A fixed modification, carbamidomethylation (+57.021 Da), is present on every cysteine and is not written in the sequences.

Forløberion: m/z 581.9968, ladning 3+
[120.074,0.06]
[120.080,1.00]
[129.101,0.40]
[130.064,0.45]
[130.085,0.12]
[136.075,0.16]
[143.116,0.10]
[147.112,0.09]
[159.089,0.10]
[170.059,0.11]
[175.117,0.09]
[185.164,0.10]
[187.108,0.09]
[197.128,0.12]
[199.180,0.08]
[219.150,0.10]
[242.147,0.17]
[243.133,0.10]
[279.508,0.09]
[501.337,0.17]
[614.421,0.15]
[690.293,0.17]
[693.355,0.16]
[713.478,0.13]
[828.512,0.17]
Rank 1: TSKEEDIIDVLLQLK
Match probability: 90%
Alternative assignments: none
Modifications: none; Chemical formula: C77H134N18O27; Calculated mass: 1742.9666 Da; Precursor error: +1.1 ppm; Cleavages seen: 6 of 14; Species: Glycine max; Observed mass: 1742.969 Da
Matched peaks:
129.101 y1-18
130.085 y1-17
147.112 y1
501.337 y4
614.421 y5
690.293 b6
713.478 y6
828.512 y7

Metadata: Organism of origin: Glycine max. Experimental condition: material: leaf; setting: growth chamber, vermiculite; time: 28 days after planting. Digestion enzyme: trypsin. The spectra were recorded on Q Exactive HF.